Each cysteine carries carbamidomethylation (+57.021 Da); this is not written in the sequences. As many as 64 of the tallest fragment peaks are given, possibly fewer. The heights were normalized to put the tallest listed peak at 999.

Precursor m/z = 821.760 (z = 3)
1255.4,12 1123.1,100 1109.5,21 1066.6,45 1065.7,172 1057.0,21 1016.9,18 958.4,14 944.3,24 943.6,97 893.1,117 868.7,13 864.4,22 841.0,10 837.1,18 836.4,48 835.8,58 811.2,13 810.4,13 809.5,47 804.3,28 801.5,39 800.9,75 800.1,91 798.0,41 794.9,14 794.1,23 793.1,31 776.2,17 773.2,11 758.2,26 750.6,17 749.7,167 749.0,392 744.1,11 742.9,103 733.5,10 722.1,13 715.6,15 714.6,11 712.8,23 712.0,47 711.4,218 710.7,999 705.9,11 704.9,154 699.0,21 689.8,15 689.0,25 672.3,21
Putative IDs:
* AFDPM[Oxidation]TNAPSEVSAAQLKELSLK	strong
Intensity explained: 62%
Bond coverage: 6 of 22
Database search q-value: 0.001
Source protein: Aspartate--tRNA ligase (aspS, A0A2T5IKC0)
Protein positions: 561-583
Species: Trichococcus patagoniensis
Order not fixed by the main ion series: A1-F2, P4-M5, P9-K23
Peak annotations: y17(2+) = 893.1; y18(2+) = 943.6; y20(2+) = 1065.7; y20(3+) = 710.7; y21(2+) = 1123.1; y21(3+) = 749.0; b7 = 793.1; b8 = 864.4; y14-18(2+) = 742.9; y20-18(3+) = 704.9

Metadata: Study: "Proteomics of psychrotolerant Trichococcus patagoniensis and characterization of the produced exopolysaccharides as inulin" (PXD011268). This one is from Trichococcus patagoniensis. The sample: strain: DSM 18806T; material: cells; treatment: growth at 0 °C; extract: French press lysate, in-gel tryptic digest; fraction: gel slice b. Digestion of the proteins employed trypsin. MS instrument: LTQ Orbitrap | fragmentation: CID. Fragment m/z values are accurate only to about 0.5.